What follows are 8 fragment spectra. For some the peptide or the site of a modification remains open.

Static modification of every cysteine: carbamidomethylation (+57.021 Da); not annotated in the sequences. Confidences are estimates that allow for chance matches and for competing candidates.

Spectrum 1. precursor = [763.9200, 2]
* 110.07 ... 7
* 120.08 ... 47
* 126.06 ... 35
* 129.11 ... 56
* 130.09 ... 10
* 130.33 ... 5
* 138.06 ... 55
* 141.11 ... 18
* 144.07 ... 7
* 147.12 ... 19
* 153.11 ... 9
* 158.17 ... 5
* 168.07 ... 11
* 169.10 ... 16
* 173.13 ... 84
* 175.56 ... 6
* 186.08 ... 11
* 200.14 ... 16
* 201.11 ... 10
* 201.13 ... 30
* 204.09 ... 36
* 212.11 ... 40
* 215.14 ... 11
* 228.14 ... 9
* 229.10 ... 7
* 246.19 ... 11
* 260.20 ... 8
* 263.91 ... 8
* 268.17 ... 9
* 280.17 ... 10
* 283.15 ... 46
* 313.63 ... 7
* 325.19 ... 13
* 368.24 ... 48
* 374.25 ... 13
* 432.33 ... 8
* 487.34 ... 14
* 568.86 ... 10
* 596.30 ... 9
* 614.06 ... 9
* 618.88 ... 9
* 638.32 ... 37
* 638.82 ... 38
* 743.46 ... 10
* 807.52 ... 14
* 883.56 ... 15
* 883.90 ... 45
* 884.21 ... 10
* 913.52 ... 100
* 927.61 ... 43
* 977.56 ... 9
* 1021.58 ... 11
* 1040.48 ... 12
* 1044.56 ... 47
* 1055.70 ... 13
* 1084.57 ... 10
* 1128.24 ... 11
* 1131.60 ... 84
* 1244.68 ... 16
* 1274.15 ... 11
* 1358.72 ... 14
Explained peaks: 374.25 is y3 +NLK | 1358.72 is y12 | 280.17 is b3-NH3
Possible identities: {"APKVSMPDVDLNLK": "60%", "anything else": "40%"}

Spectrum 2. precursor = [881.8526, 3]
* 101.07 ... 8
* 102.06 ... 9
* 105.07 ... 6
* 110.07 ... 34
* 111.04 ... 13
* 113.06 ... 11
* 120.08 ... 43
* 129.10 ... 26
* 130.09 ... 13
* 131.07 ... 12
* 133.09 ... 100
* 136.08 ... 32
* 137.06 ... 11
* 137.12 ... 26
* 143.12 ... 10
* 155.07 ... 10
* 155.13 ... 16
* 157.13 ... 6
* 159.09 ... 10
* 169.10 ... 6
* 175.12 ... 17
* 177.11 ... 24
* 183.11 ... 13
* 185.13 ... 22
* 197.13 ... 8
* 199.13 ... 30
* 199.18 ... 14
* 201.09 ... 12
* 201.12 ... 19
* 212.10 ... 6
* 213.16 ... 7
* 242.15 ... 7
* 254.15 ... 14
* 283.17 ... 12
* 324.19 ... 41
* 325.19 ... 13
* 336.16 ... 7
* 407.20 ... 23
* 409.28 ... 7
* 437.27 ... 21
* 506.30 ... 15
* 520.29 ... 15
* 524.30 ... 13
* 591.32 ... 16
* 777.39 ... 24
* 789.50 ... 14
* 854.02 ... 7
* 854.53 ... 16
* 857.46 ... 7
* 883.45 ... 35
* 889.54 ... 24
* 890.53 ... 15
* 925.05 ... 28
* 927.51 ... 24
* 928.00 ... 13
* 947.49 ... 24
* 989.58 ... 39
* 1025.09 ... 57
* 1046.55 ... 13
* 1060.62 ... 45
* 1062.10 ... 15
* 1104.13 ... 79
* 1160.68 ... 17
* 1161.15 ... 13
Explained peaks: 175.12 is y1 +R | 789.50 is y14 2+ | 854.02 is y15 2+ +E | 889.54 is y16 2+ +A | 925.05 is y17 2+ +A | 989.58 is y18 2+ +E | 1025.09 is y19 2+ +A | 1060.62 is y20 2+ +A | 1104.13 is y21 2+ +S | 1160.68 is y22 2+ +L | 324.19 is b3 +(-17.03)-QVL | 437.27 is b4 +L | 506.30 is b5-H2O | 183.11 is a2 | 409.28 is a4 | 101.07 is imm(Q) | 102.06 is imm(E)
Possible identities: {"(-17.03)-QVLLSAAEAAEVILRVDNIIKAAPR": "90%"}
Molecular formula: C118H203N33O35
Error: +9.1 ppm

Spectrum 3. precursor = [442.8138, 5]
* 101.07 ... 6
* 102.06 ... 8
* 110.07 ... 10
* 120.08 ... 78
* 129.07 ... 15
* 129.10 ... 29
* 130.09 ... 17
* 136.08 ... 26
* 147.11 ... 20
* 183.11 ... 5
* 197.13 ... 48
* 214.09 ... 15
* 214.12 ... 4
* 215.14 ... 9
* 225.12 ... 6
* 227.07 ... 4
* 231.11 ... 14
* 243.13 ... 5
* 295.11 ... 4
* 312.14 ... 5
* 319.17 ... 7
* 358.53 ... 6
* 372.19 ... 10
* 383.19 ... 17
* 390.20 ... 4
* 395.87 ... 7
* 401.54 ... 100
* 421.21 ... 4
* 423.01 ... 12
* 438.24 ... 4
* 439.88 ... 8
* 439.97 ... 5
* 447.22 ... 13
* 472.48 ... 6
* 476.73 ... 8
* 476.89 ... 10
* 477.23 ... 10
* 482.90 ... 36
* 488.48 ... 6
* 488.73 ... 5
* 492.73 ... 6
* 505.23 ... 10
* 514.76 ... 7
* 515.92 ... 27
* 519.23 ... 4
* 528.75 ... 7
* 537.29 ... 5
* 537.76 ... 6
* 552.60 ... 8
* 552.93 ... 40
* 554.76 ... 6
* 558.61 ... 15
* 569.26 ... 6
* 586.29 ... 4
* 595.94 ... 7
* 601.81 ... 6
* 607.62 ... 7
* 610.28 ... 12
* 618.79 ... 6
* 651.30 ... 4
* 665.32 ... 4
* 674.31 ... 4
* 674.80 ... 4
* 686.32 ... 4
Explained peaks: 147.11 is y1 +K | 438.24 is y3 +QY | 537.29 is y8 2+ | 358.53 is y8 3+ | 601.81 is y9 2+ +E | 401.54 is y9 3+ | 439.88 is y10 3+ +D | 482.90 is y11 3+ +E | 515.92 is y12 3+ +V | 558.61 is y13 3+ +Q | 607.62 is y14 3+ +M(+15.99) | 243.13 is b2 +EI | 390.20 is b3 +F | 129.10 is y1-H2O | 130.09 is y1-NH3 | 421.21 is y3-NH3 | 225.12 is b2-H2O | 372.19 is b3-H2O | 519.23 is b4-H2O | 102.06 is a1 | 215.14 is a2 | 295.11 is internal FM(+15.99) | 101.07 is imm(Q) | 110.07 is imm(H) | 120.08 is imm(F) | 136.08 is imm(Y)
Possible identities: {"EIFM(+15.99)QVEDERRHADQYK": "99%"}
Molecular formula: C94H144N28O32S
Error: +4.7 ppm

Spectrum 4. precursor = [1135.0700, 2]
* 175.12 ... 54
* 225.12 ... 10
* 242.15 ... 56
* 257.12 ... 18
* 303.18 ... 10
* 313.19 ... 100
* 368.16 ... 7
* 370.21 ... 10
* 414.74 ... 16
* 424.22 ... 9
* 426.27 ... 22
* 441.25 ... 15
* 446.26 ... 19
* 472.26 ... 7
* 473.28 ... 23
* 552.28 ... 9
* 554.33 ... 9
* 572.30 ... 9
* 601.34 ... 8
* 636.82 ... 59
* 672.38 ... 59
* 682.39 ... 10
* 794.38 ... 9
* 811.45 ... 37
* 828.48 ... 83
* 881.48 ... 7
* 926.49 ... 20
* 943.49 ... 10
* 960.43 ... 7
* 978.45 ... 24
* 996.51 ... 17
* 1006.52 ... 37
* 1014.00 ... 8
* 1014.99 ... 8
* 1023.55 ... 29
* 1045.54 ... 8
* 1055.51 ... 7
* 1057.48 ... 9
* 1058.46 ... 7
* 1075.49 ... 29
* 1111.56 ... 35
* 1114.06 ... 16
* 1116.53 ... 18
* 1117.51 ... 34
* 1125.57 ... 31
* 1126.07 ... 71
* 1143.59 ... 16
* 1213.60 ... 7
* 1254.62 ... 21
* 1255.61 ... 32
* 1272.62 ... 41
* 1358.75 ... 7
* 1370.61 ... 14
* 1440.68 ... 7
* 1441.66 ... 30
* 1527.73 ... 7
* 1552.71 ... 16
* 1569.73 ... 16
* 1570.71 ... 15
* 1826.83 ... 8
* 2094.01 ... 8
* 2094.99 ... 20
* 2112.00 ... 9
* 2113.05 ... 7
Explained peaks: 175.12 is y1 +R | 303.18 is y2 +Q | 473.28 is y4 +GL | 601.34 is y5 +Q | 672.38 is y6 +A | 828.48 is y7 +R | 1143.59 is y10 +AED | 572.30 is y10 2+ | 1272.62 is y11 +E | 636.82 is y11 2+ | 1014.00 is y18 2+ | 242.15 is b2 +IQ | 313.19 is b3 +A | 426.27 is b4 +L | 554.33 is b5 +Q | 682.39 is b6 +Q | 881.48 is b8 +QA | 996.51 is b9 +D | 1125.57 is b10 +E | 1440.68 is b13 +AED | 2094.01 is b19 | 811.45 is y7-NH3 | 926.49 is y8-NH3 | 1055.51 is y9-NH3 | 1254.62 is y11-H2O | 1255.61 is y11-NH3 | 1441.66 is y13-NH3 | 1569.73 is y14-NH3 | 225.12 is b2-NH3 | 1126.07 is parent-NH3 2+ | 257.12 is internal QQ | 370.21 is internal LQQ | 441.25 is internal QALQ
Possible identities: {"IQALQQQADEAEDRAQGLQR isolated at M+1": "90%"}
Molecular formula: C92H154N32O35

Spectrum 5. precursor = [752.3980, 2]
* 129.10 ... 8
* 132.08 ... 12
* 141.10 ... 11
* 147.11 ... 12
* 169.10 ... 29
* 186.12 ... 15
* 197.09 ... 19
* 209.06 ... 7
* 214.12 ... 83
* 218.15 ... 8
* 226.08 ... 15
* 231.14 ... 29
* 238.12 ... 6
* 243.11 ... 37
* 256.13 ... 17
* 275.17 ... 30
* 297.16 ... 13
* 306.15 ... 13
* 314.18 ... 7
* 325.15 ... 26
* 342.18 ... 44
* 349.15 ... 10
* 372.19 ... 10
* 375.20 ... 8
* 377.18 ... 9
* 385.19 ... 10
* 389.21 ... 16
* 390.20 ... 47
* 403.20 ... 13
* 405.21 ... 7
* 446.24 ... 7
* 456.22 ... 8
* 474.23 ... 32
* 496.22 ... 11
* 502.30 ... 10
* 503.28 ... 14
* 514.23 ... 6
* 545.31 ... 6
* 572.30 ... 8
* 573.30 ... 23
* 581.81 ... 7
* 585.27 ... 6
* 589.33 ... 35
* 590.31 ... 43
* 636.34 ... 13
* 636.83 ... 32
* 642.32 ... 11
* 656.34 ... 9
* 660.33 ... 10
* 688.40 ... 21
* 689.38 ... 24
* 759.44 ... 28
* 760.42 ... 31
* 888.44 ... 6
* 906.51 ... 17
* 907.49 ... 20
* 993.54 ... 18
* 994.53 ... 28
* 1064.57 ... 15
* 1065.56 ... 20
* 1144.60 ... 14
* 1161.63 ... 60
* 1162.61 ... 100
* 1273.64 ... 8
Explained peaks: 147.11 is y1 +K | 218.15 is y2 +A | 275.17 is y3 +G | 390.20 is y4 +N(+0.98) | 503.28 is y5 +L | 590.31 is y6 +S | 689.38 is y7 +V | 760.42 is y8 +A | 907.49 is y9 +F | 994.53 is y10 +S | 1065.56 is y11 +A | 1162.61 is y12 +P | 581.81 is y12 2+ | 214.12 is b2 +VN | 342.18 is b3 +Q | 129.10 is y1-H2O | 372.19 is y4-H2O | 572.30 is y6-H2O | 1144.60 is y12-H2O | 1273.64 is y13-NH3 | 636.83 is y13-H2O 2+ | 197.09 is b2-NH3 | 325.15 is b3-NH3 | 186.12 is a2 | 314.18 is a3 | 141.10 is internal PA-CO | 169.10 is internal PA | 238.12 is internal PAS-H2O | 243.11 is internal NQ | 256.13 is internal PAS | 297.16 is internal QPA | 306.15 is internal ASF | 377.18 is internal ASFA | 403.20 is internal PASF | 405.21 is internal SFAV | 474.23 is internal PASFA | 573.30 is internal PASFAV
Possible identities: {"VNQPASFAVSLN(+0.98)GAK": "98%"}
Molecular formula: C66H106N18O22
Error: +5.7 ppm

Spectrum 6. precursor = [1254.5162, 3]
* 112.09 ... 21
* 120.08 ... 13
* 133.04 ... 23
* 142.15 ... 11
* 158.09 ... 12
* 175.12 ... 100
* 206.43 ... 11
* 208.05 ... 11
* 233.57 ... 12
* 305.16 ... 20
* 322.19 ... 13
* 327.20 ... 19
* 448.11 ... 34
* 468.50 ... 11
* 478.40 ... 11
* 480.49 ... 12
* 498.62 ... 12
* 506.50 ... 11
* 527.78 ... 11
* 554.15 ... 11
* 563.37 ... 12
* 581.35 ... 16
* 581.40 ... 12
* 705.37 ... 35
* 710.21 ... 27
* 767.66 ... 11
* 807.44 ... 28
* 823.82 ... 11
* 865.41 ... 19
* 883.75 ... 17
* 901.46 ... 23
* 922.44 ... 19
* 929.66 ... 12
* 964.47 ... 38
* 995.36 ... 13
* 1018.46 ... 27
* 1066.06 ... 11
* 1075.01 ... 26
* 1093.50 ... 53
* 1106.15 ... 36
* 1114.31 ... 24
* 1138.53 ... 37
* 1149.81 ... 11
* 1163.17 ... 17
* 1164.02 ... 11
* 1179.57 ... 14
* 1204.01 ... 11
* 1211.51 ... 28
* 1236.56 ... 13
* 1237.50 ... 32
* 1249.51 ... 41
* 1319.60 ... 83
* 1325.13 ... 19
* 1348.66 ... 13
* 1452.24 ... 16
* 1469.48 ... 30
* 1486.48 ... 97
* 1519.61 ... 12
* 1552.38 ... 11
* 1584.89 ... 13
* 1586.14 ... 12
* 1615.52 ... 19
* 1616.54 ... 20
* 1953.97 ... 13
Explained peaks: 175.12 is y1 +R | 322.19 is y2 +F | 705.37 is y6 | 865.41 is y7 +C | 964.47 is y8 +V | 1093.50 is y9 +E | 1319.60 is y11 +PE | 901.46 is y15 2+ | 1138.53 is y19 2+ | 448.11 is b4 | 710.21 is b6 +FD | 1114.31 is b9 +CED | 1486.48 is b12 +RTD | 1615.52 is b13 +E | 158.09 is y1-NH3 | 305.16 is y2-NH3 | 1469.48 is b12-NH3 | 133.04 is a1 | 327.20 is internal PTK | 112.09 is imm(R-NH3) | 120.08 is imm(F)
Possible identities: {"CDGDFDCEDRTDEANCPTKRPEEVCGPTQFR": "90%"}
Molecular formula: C150H229N47O59S4
Error: +0.6 ppm

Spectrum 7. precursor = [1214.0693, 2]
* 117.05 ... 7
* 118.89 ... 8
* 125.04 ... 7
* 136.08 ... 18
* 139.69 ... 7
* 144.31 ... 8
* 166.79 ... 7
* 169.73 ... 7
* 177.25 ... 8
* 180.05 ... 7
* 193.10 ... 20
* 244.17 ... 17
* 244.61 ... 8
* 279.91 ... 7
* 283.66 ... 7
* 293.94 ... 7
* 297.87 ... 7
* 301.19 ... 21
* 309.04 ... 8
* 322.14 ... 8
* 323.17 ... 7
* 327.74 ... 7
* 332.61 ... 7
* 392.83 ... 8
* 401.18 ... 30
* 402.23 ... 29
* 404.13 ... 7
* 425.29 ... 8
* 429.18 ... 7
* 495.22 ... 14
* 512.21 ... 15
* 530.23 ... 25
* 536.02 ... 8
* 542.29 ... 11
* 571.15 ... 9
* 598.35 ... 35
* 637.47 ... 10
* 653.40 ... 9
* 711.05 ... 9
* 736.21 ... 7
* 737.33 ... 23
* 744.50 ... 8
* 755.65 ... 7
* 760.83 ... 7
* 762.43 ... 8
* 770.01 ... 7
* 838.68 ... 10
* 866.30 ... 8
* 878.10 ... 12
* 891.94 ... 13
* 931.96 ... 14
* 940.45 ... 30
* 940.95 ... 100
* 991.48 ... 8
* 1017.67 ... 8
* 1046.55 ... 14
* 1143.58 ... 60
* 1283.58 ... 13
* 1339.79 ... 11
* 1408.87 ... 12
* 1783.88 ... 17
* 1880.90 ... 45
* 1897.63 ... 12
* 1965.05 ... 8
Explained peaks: 244.17 is y2 +PK | 301.19 is y3 +G | 402.23 is y4 +T | 598.35 is y6 +PV | 1143.58 is y11 | 940.45 is y19 2+ | 429.18 is b4-H2O | 530.23 is b5-H2O | 322.14 is internal GYT | 323.17 is internal PPGA | 136.08 is imm(Y)
Possible identities: {"EPGYTPPGAGNQN(+0.98)PPGMYPVTGPK": "35%", "EPGYTPPGAGN(+0.98)QNPPGMYPVTGPK": "35%", "EPGYTPPGAGNQ(+0.98)NPPGMYPVTGPK": "20%"}

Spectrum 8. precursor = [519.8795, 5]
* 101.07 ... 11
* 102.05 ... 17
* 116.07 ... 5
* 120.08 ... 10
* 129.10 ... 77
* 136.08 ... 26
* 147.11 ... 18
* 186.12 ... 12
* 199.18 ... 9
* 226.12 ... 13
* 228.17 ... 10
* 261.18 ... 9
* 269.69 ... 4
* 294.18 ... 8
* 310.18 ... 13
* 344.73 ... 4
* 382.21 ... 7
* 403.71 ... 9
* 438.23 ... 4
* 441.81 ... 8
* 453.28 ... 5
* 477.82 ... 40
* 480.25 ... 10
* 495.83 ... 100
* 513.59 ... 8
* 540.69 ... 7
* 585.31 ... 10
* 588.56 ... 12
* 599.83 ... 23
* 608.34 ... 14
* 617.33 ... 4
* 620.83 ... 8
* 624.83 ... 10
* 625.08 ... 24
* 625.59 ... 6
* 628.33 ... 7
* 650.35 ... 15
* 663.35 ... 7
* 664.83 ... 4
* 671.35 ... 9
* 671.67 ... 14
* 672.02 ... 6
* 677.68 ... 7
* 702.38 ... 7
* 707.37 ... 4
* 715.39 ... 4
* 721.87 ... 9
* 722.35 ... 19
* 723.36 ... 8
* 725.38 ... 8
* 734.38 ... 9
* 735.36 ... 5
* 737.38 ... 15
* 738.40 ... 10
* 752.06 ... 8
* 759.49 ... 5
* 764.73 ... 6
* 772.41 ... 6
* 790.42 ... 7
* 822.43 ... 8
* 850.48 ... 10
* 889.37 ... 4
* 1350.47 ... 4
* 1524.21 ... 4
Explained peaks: 147.11 is y1 +K | 310.18 is y2 +Y | 438.23 is y3 +Q | 608.34 is y5 +AV | 737.38 is y6 +E | 599.83 is y10 2+ | 650.35 is y11 2+ +T | 228.17 is b2 +VK | 453.28 is b4 +PQ | 663.35 is b17 3+ | 129.10 is y1-H2O | 101.07 is imm(Q) | 102.05 is imm(E) | 136.08 is imm(Y)
Possible identities: {"VKPQLEEKTNETYGKLEAVQYK": "90%"}
Molecular formula: C116H187N29O38
Error: +0.7 ppm

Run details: Derived from Homo sapiens. Digested with trypsin. Fragmentation mode: HCD.